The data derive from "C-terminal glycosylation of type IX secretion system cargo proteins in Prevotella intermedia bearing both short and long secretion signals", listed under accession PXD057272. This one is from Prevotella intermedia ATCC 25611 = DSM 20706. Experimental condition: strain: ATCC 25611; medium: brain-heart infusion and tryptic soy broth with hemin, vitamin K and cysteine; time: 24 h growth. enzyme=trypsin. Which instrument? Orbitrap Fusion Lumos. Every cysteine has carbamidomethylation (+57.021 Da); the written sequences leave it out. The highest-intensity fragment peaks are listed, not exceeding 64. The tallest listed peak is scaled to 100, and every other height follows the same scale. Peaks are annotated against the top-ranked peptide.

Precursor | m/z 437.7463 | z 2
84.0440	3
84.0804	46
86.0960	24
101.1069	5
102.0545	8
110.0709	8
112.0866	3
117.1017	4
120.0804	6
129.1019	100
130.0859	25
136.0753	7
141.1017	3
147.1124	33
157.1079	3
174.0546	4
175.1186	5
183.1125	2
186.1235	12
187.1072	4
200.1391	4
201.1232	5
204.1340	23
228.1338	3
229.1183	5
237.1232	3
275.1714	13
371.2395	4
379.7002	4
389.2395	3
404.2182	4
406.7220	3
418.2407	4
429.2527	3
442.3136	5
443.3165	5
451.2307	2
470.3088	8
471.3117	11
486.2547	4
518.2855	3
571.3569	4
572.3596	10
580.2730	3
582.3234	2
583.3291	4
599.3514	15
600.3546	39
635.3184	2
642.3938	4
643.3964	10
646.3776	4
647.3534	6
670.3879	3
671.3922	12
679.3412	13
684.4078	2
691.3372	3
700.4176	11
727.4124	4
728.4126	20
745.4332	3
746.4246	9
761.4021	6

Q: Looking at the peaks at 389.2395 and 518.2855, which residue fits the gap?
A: The observed gap, 129.0460, agrees with the residue mass of glutamate (E), 129.0426.

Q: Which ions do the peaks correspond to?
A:
mz,ion
147.1124,y1 +K
389.2395,y3 +LE
518.2855,y4 +E
646.3776,y5 +K
761.4021,y6 +D
229.1183,b2 +LD
486.2547,b4 +KE
129.1019,y1-H2O
130.0859,y1-NH3
582.3234,b5-NH3
201.1232,a2
84.0440,imm. E-H2O
84.0804,imm. K-NH3
86.0960,imm. L/I
101.1069,imm. K
102.0545,imm. E

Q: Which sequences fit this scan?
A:
* LDKELEK (99%)
Likely interfering peptide: RTLVEAGK/2 at m/z 437.26, with y2 204.1340, y3 275.1714, b3 371.2395, b4 470.3088, b5 599.3514, b6 670.3879, b7 727.4124